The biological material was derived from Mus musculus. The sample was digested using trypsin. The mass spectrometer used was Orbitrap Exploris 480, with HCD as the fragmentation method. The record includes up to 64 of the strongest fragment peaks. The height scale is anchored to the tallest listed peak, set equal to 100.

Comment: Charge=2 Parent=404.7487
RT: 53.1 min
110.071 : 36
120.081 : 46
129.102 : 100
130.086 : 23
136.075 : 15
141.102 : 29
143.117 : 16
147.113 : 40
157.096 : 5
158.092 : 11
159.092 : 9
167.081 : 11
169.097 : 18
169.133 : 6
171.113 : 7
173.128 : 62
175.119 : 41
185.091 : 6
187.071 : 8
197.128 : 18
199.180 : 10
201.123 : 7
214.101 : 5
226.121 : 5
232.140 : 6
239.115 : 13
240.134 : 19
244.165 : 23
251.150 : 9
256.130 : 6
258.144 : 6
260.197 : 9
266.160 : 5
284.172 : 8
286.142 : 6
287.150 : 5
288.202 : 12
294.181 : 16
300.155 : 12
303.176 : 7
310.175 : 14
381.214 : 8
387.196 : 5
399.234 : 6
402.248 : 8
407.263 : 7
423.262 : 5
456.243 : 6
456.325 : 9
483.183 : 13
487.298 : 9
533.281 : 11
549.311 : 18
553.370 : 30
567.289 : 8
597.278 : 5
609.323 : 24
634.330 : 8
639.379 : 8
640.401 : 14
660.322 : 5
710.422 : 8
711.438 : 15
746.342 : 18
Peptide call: PASPPVIK (99%)
Elemental formula: C38H65N9O10; Monoisotopic mass: 807.4854 Da; Precursor mass error: -3.2 ppm; Matched intensity: 33%; Backbone bonds with an ion: 5 of 7; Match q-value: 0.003; Source protein: Sphingosine-1-phosphate phosphatase 1 (Sgpp1, Q9JI99); Location: 175-182; Taxon: Mus musculus; Neutral mass: 807.483 Da
Marked peaks: 129.102 y(1)-H2O, 130.086 y(1)-NH3, 141.102 a(2), 147.113 y(1), 169.097 b(2), 256.130 b(3), 260.197 y(2), 294.181 internal PPV, 381.214 internal SPPV, 407.263 internal PPVI, 553.370 y(5), 640.401 y(6), 711.438 y(7)